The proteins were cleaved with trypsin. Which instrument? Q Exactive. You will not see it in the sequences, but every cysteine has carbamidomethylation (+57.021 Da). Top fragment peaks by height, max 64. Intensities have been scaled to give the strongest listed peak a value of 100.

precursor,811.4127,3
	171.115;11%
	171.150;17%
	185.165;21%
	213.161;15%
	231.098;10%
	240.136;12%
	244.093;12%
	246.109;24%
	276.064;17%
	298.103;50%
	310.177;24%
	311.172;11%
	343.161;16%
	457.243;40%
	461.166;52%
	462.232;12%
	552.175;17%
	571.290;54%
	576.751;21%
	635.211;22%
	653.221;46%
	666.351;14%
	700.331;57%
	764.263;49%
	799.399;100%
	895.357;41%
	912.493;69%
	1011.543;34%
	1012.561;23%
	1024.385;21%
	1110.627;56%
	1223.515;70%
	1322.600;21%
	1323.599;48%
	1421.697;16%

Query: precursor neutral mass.
2431.216 Da, where the mass equals 3 times (m/z − 1.00728).

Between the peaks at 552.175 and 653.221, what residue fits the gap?
The residue mass of threonine (T) is 101.048, which matches the gap of 101.046.

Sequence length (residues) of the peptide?
20 residues long.

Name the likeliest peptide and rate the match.
[+42.0106]-ADCYTELEKAVVVLVENFYK
ID confidence: near certain
Other possibilities: none found

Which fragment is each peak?
y2 at 310.177; y3 at 457.243; y4 at 571.290; y5 at 700.331; y6 at 799.399; y7 at 912.493; y8 at 1011.543; y9 at 1110.627; b4 at 552.175; b5 at 653.221; b7 at 895.357; b8 at 1024.385; b9^2+ at 576.751; b10 at 1223.515; b11 at 1322.600; b5-18 at 635.211; b6-18 at 764.263; AV internal at 171.115; VL-28 internal at 185.165; VL internal at 213.161; TE internal at 231.098; EN internal at 244.093; DC internal at 276.064; VEN internal at 343.161

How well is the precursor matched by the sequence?
m/z calculated: 811.4066. Resulting error: +7.5 ppm.